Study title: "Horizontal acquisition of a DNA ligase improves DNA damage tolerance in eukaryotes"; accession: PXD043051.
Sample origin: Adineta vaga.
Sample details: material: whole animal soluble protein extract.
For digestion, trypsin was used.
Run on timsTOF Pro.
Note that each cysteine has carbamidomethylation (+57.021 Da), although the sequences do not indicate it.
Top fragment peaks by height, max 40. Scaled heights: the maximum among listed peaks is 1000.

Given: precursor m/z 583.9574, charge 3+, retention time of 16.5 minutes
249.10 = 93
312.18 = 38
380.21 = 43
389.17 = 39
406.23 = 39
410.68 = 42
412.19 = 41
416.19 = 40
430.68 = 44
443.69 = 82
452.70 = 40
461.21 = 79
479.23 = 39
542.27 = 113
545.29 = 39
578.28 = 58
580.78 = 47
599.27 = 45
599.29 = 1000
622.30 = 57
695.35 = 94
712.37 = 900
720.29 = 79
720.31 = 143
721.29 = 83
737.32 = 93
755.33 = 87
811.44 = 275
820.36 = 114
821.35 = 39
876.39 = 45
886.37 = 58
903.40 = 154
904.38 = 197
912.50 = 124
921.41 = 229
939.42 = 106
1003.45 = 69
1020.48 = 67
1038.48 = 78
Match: QHVENETTVIGTEHR - 99%
Precursor mass error: +3.5 ppm
Explained intensity: 72%
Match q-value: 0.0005
Observed mass: 1748.850 Da
Residues the ladder does not order: Q1-E6, T12-E13, H14-R15
Annotated peaks: 312.18 (y2) | 542.27 (y4) | 599.29 (y5) | 712.37 (y6) | 811.44 (y7) | 406.23 (y7²⁺) | 912.50 (y8) | 737.32 (b6) | 939.42 (b8) | 1038.48 (b9) | 695.35 (y6-NH3) | 249.10 (b2-NH3) | 720.29 (b6-NH3) | 820.36 (b7-H2O) | 821.35 (b7-NH3) | 410.68 (b7-H2O²⁺) | 921.41 (b8-H2O) | 461.21 (b8-H2O²⁺) | 1020.48 (b9-H2O) | 578.28 (prec-NH3³⁺)